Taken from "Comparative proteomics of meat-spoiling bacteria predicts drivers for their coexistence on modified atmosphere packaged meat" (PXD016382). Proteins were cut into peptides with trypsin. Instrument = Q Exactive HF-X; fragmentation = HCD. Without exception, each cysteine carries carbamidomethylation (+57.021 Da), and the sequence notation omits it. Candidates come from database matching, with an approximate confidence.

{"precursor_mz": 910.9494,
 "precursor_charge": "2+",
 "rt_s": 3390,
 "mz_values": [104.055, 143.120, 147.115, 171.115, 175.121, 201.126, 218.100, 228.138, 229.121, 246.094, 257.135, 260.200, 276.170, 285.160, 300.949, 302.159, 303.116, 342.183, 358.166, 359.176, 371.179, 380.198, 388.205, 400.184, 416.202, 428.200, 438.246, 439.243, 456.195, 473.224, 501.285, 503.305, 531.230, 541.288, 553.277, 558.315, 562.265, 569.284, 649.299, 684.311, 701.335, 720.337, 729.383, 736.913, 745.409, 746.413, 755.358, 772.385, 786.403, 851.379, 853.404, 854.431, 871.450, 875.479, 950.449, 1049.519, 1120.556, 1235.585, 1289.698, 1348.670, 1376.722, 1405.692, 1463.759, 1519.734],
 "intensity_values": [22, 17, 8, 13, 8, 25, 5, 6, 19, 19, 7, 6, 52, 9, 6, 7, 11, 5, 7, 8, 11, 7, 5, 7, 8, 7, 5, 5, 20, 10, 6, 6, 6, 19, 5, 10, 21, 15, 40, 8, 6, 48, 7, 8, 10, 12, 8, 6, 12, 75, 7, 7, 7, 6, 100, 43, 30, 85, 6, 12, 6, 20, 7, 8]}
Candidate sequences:
- GIMNGIDAVVMASGNDTR (0.99)
Modified residues: none
Chemical formula: C73H125N23O27S2
Theoretical neutral mass: 1819.8557 Da
Precursor error: +15.7 ppm
Intensity explained: 76%
Cleavages seen: 14 of 17
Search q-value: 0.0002
Precursor neutral mass: 1819.884 Da
Residues the ladder does not order: G1-I2, G14-D16
What each peak is: 104.055 immonium M, 143.120 a2, 171.115 b2, 175.121 y1, 201.126 internal ID-CO, 218.100 internal MN-CO, 229.121 internal ID, 246.094 internal MN, 276.170 y2, 285.160 internal NGI, 302.159 b3, 303.116 internal MNG, 388.205 a4, 416.202 b4, 456.195 b5-NH3, 473.224 b5, 562.265 y5, 569.284 b6-NH3, 649.299 y6, 684.311 b7-NH3, 701.335 b7, 720.337 y7, 851.379 y8, 871.450 b9, 950.449 y9, 1049.519 y10, 1120.556 y11, 1235.585 y12, 1348.670 y13, 1405.692 y14, 1519.734 y15